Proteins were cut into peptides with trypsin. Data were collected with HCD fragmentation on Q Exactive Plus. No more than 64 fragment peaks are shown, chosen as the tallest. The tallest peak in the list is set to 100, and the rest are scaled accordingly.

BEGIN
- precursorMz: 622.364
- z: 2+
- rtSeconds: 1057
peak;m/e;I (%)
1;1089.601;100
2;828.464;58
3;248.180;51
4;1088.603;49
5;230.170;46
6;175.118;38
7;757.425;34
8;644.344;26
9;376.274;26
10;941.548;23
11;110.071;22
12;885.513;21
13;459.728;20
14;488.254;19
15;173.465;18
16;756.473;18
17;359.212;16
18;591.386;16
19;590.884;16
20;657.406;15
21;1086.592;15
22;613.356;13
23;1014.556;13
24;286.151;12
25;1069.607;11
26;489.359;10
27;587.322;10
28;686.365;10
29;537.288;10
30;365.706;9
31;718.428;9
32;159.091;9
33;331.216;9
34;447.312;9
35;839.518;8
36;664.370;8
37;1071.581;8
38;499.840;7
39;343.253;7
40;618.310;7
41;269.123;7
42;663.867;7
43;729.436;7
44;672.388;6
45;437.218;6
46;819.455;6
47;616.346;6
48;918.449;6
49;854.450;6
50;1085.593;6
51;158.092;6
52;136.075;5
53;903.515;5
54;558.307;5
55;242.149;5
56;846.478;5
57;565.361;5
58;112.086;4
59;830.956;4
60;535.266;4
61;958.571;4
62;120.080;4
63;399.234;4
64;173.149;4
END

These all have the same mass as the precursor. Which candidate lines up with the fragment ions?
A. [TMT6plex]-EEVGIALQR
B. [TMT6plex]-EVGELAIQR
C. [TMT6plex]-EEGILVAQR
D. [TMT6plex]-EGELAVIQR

A fits best. Matched fragment ions of the b and y series: 12 for A, 9 for B, 7 for C and 6 for D.

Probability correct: 99%
Fragment assignments:
- 828.464: b6
- 230.170: intact tag
- 175.118: y1
- 757.425: b5
- 644.344: b4
- 941.548: b7
- 885.513: y8
- 488.254: b2
- 756.473: y7
- 359.212: b1
- 657.406: y6
- 613.356: p-H2O 2+
- 286.151: y2-NH3
- 1069.607: b8
- 587.322: b3
- 331.216: a1
- 729.436: a5
- 616.346: a4
- 158.092: y1-NH3
- 242.149: int(GIA)
- 112.086: imm(R-NH3)
- 399.234: y3-NH3